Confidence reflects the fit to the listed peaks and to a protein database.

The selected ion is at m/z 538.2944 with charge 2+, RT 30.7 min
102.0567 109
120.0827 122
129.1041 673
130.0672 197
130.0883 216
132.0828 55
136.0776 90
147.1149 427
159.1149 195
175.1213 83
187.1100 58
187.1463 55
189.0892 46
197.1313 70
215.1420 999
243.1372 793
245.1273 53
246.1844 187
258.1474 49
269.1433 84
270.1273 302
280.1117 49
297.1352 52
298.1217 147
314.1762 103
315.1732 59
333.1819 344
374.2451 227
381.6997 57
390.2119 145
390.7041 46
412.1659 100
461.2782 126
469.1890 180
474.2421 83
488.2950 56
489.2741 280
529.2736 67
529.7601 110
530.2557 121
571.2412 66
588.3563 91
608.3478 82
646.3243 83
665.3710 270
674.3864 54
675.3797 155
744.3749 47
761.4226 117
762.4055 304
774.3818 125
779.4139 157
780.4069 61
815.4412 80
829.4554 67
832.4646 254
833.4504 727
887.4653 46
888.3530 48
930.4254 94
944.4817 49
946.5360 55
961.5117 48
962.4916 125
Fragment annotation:
147.1149 → y1
246.1844 → y2
374.2451 → y4
489.2741 → y5
675.3797 → y7
762.4055 → y8
833.4504 → y9
962.4916 → y10
243.1372 → b2
314.1762 → b3
129.1041 → y1-H2O
130.0883 → y1-NH3
815.4412 → y9-H2O
944.4817 → y10-H2O
215.1420 → a2
159.1149 → SV-CO internal
187.1100 → SV internal
102.0567 → imm. E
Interpretation: LEASSVN[Deamidated]GAVK
How sure: 0.98
Theoretical neutral mass: 1074.5557 Da; Matched intensity: 55%; Cleavages seen: 8 of 10; Source protein: Daptomycin-sensing surface protein LiaX (liaX, A0AAW9JQL8); Neutral mass: 1074.574 Da

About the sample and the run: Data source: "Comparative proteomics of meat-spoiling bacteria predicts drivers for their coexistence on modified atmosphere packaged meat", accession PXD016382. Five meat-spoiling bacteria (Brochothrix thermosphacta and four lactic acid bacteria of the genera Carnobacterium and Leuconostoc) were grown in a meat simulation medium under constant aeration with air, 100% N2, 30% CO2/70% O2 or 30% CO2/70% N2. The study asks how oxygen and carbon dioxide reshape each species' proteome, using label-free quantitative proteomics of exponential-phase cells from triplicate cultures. The sample: material: bacterial cells; medium: meat simulation medium; time: exponential growth phase. The proteins were cleaved with trypsin. The instrument in this experiment was Q Exactive HF-X; ions were fragmented by HCD.